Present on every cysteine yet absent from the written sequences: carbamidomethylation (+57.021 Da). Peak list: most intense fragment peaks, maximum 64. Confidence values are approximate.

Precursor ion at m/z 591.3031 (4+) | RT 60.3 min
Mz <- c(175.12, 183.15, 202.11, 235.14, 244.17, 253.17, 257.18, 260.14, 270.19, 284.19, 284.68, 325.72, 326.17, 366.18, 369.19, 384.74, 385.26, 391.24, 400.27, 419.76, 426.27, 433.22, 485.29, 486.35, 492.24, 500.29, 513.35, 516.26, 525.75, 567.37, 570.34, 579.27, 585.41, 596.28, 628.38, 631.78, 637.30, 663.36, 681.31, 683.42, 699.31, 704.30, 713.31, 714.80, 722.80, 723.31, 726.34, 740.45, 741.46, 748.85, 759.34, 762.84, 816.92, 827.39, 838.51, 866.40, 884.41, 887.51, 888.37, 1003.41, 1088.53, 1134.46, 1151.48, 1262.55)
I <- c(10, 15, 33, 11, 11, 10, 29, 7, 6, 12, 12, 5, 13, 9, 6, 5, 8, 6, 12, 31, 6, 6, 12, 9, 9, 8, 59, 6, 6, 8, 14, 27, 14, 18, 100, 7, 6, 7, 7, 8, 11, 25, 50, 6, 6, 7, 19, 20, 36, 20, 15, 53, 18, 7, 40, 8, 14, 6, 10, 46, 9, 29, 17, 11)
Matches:
* FREYYEDMKYVPLDLRPK: 99%
Formula: C110H164N26O30S; Calculated monoisotopic mass: 2361.1827 Da; Mass error: +0.2 ppm; Bonds covered: 13 of 17; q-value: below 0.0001; Residues the ladder does not order: F1-E3, E6-D7, P17-K18
Fragment matches: [(628.38, "y5"), (513.35, "y4"), (762.84, "b11++"), (713.31, "b10++"), (1003.41, "b7"), (838.51, "y7"), (741.46, "y6"), (419.76, "y7++"), (1134.46, "b8"), (257.18, "y4++"), (704.30, "b10-H2O++"), (596.28, "b4"), (759.34, "b5"), (326.17, "internal-PLD"), (400.27, "y3"), (244.17, "y2"), (1262.55, "b9"), (260.14, "internal-MK"), (631.78, "b9++"), (433.22, "b3"), (270.19, "internal-LR")]

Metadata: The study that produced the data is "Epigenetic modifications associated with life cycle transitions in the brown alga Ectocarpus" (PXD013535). The sample analysed here came from Ectocarpus siliculosus. Conditions of this sample: strain: Ec32; material: histones from isolated nuclei; extract: acid-extracted histones, SDS-PAGE gel band, protease digest. The proteins were cleaved with trypsin. The peptide ions were fragmented by HCD; the mass spectrometer was Q Exactive HF-X.